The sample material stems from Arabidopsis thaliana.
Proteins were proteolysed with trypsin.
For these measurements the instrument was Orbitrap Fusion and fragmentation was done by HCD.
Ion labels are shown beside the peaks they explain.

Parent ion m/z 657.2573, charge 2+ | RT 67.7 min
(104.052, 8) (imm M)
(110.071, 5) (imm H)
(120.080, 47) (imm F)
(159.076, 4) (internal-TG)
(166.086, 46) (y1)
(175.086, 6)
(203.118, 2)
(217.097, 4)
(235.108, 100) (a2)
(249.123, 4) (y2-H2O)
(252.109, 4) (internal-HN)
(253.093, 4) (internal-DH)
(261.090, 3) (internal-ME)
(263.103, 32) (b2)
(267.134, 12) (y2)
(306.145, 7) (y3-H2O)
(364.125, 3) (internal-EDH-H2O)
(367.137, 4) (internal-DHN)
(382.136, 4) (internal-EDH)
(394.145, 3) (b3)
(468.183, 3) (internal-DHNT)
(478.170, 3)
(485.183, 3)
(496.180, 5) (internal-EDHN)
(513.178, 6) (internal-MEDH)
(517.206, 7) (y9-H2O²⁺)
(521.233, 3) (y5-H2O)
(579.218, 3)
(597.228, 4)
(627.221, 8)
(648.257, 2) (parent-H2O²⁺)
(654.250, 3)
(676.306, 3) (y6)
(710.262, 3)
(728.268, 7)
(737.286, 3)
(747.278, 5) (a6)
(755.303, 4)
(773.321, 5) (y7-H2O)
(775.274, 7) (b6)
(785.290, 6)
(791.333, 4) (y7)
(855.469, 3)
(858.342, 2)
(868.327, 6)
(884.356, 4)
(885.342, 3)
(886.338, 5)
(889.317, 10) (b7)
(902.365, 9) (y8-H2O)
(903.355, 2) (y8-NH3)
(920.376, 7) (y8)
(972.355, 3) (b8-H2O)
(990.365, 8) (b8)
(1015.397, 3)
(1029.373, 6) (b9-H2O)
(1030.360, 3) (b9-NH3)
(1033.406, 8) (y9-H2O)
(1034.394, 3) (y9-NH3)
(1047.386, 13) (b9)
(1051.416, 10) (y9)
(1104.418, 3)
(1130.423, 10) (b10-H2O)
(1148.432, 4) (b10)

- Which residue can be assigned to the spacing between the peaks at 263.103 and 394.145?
  The gap is 131.042, which matches methionine (M), residue mass 131.040.

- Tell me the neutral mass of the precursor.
  1312.500 Da, i.e. (m/z − 1.00728) × 2.

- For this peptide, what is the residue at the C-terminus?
  Phenylalanine, i.e. F.

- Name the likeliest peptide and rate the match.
  1. DFMEDHNTGTF [firm]

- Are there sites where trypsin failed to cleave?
  No.

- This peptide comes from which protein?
  Nucleic acid-binding protein (MGN6.19, F4JXC2), residues 234 to 244; it is shared, with other genes numbering 3.